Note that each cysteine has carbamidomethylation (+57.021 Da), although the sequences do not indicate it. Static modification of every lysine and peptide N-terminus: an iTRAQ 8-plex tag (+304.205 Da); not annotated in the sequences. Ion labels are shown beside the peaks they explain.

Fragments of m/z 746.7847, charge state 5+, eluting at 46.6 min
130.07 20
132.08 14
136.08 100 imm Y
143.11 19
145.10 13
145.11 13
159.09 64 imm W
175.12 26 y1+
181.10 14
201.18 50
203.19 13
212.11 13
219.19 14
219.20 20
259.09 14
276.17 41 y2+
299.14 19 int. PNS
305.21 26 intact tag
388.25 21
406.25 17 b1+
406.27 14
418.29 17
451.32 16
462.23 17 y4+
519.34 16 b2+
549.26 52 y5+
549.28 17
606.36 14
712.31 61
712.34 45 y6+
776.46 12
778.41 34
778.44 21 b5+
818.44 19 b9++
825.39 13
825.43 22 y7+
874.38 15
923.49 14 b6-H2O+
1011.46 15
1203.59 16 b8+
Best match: TIGSDYFDKPLPNSPTVYDWLYSGETR
Estimated probability: 0.90
Other possibilities: nothing close
Modified residues: only the fixed ones | Molecular formula: C157[13C]14H253N39[15N]2O52 | Calculated mass: 3728.8824 Da | Precursor mass error: +1.3 ppm | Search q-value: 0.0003 | Species: Arachis hypogaea | Measured neutral mass: 3728.887 Da | Residues the ladder does not order: G3-D5, Y6-D8, P10-W20, G24-E25

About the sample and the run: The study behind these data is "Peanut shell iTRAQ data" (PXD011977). The sample was taken from Arachis hypogaea. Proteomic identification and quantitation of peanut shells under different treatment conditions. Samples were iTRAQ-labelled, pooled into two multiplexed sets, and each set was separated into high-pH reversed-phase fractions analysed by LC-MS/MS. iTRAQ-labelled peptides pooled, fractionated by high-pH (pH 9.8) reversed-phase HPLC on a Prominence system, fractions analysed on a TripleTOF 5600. The sample: run type: fraction series; material: shell; extract: high-pH reversed-phase peptide fraction; itraq channels: mixed treatment conditions. The peptides come from proteins digested with trypsin. The instrument was TripleTOF 5600.